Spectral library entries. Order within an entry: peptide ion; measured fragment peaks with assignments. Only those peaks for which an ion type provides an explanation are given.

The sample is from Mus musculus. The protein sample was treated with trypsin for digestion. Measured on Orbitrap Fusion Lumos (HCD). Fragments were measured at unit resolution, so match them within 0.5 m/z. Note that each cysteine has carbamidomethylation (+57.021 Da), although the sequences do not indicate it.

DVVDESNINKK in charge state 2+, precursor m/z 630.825
129.1 24 y(1)-H2O
147.2 21 y(1)
187.1 100 a(2)
215.1 87 b(2)
258.1 19 y(2)-NH3
275.2 34 y(2)
314.1 14 b(3)
372.2 10 y(3)-NH3
389.2 48 y(3)
390.2 8 y(3)+i
416.8 14 y(7)(2+)
429.2 9 b(4)
474.3 23 y(8)(2+)
484.3 12 y(4)-H2O
502.3 7 y(4)
523.8 60 y(9)(2+)
564.4 7 y(10)-H2O(2+)
573.5 16 y(10)(2+)
616.3 11 y(5)
622.1 27 parent-H2O(2+)
703.4 30 y(6)
704.3 13 y(6)+i
832.4 24 y(7)
930.4 11 y(8)-NH3
947.4 67 y(8)
948.4 24 y(8)+i
1046.4 10 y(9)
1047.5 8 y(9)+i
Confidence: very strong, 99%

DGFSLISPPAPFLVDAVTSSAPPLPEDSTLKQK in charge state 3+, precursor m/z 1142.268
120.1 30 imm. F
129.0 27 y(1)-H2O
147.1 100 y(1)
275.0 8 y(2)
292.1 14 a(3)
320.1 17 b(3)
389.0 39 b(4)-H2O
403.3 11 y(3)
407.1 31 b(4)
502.2 37 b(5)-H2O
503.3 8 b(5)-H2O+i
520.2 41 b(5)
633.2 21 b(6)
676.9 33 y(12)(2+)
702.3 10 b(7)-H2O
704.3 20 y(6)
705.2 11 y(6)+i
720.3 15 b(7)
721.1 6 b(7)+i
819.3 11 y(7)
1045.5 11 y(9)
1353.4 60 y(26)(2+)
1397.0 12 y(27)(2+)
1698.8 7 y(16)
1699.8 8 y(16)+i
Confidence: very strong, 99%

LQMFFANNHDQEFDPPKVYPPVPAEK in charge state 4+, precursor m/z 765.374
120.1 15 imm. F
129.1 13 y(1)-H2O
136.1 8 imm. Y
147.1 23 y(1)
225.1 22 b(2)-NH3
242.1 66 b(2)
258.1 6 y(2)-H2O
276.1 9 y(2)
373.2 11 b(3)
444.3 50 y(4)
445.3 12 y(4)+i
543.4 6 y(5)
640.4 8 y(6)
650.3 6 b(5)-NH3
661.3 100 y(12)(2+)
737.4 44 y(7)
896.5 39 y(23)(3+)
900.4 16 y(8)
901.5 9 y(8)+i
940.2 76 y(24)(3+)
Confidence: very strong, 99%

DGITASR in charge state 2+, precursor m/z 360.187
145.1 6 a(2)
158.1 8 y(1)-NH3
173.1 9 b(2)
175.1 18 y(1)
245.1 11 y(2)-NH3
262.2 8 y(2)
268.2 2 b(3)-H2O
333.2 19 y(3)
416.2 7 y(4)-H2O
434.3 100 y(4)
435.2 20 y(4)+i
Confidence: very strong, 99%

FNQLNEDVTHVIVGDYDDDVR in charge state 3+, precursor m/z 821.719
120.1 100 imm. F
136.1 45 imm. Y
175.1 24 y(1)
262.1 37 b(2)
274.2 60 y(2)
373.1 20 b(3)-NH3
389.1 20 y(3)
390.1 38 b(3)
504.2 26 y(4)
617.3 14 b(5)
619.3 15 y(5)
752.6 21 y(13)(2+)
782.3 32 y(6)
897.4 14 y(7)
924.1 15 y(16)(2+)
954.4 59 y(8)
955.3 27 y(8)+i
981.0 34 y(17)(2+)
Confidence: very strong, 99%

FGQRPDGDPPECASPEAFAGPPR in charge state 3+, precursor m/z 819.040
120.1 12 imm. F
369.2 15 y(3)
426.2 23 y(4)
471.4 35 y(9)(2+)
489.2 19 b(4)
497.2 25 y(5)
644.3 24 y(6)
678.9 22 b(12)(2+)
701.2 25 b(6)
714.5 15 b(13)(2+)
715.4 34 y(7)
716.3 10 y(7)+i
758.4 24 b(7)
792.2 68 y(15)(2+)
844.5 21 y(8)
873.3 100 b(8)
874.3 42 b(8)+i
941.5 91 y(9)
942.4 58 y(9)+i
970.5 8 b(9)
1028.3 11 y(10)
Confidence: very strong, 99%